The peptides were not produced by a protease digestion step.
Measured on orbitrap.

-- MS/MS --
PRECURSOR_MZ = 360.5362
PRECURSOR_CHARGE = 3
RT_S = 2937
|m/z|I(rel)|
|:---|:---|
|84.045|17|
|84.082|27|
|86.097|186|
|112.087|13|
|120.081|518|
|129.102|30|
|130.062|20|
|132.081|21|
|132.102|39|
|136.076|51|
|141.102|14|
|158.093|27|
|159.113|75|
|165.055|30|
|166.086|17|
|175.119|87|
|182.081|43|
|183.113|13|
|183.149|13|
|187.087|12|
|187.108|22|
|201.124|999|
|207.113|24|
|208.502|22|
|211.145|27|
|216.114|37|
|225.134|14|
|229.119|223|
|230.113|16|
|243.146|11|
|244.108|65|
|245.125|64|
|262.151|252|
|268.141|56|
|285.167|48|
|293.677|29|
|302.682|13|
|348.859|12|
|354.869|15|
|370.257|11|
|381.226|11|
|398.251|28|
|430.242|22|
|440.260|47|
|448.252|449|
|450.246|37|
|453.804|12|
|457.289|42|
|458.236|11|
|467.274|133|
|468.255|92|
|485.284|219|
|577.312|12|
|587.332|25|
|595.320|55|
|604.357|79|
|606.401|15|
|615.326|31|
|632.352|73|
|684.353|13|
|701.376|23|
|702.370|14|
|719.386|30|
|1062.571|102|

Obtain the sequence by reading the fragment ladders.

For the precursor at m/z 360.5362 in charge state 3+, the neutral mass is 1078.587 Da.

y ladder (C-terminus first), start = water + proton (19.018):
y1 175.119: +156.101 = R
y2 262.151: +87.032 = S
y4 448.252: +186.101 = a gap consistent with S + V
y5 595.320: +147.068 = F
How far from the last y ion to MH+? 484.27 = unidentified residues

b series, reading in from the N-terminus, initial value a proton (1.007):
b2 285.167: +284.160 = a gap consistent with Q + R
b3 398.251: +113.084 = L/I
b4 485.284: +87.033 = S
b5 632.352: +147.068 = F
b6 719.386: +87.034 = S
Remaining mass between the last b ion and MH+ - H2O: 342.20 = a gap consistent with R + W

From b 719.386, y 262.151 and the neutral mass: 99.06 = V

The steps fix [gap 284.160]LSFSVSR, where a mass stands for residues that they leave open. L is written for L/I.

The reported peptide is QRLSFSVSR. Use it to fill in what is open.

The gap of 284.160 is QR, calculated 284.160.
Total: 1078.588 Da calculated, 1078.587 Da from the precursor.

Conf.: very high
Peaks accounted for:
m/z 175.119: y(1)
m/z 262.151: y(2)
m/z 448.252: y(4)
m/z 595.320: y(5)
m/z 285.167: b(2)
m/z 398.251: b(3)
m/z 485.284: b(4)
m/z 243.146: b(4)(2+)
m/z 632.352: b(5)
m/z 719.386: b(6)
m/z 158.093: y(1)-NH3
m/z 245.125: y(2)-NH3
m/z 430.242: y(4)-H2O
m/z 216.114: y(4)-NH3(2+)
m/z 577.312: y(5)-H2O
m/z 268.141: b(2)-NH3
m/z 381.226: b(3)-NH3
m/z 467.274: b(4)-H2O
m/z 468.255: b(4)-NH3
m/z 615.326: b(5)-NH3
m/z 701.376: b(6)-H2O
m/z 370.257: a(3)
m/z 457.289: a(4)
m/z 604.357: a(5)
m/z 159.113: SV-CO internal
m/z 183.113: LS-H2O internal
m/z 187.108: SV internal
m/z 201.124: LS internal
m/z 84.045: Q-NH3 immonium
m/z 86.097: L/I immonium
m/z 112.087: R-NH3 immonium
m/z 120.081: F immonium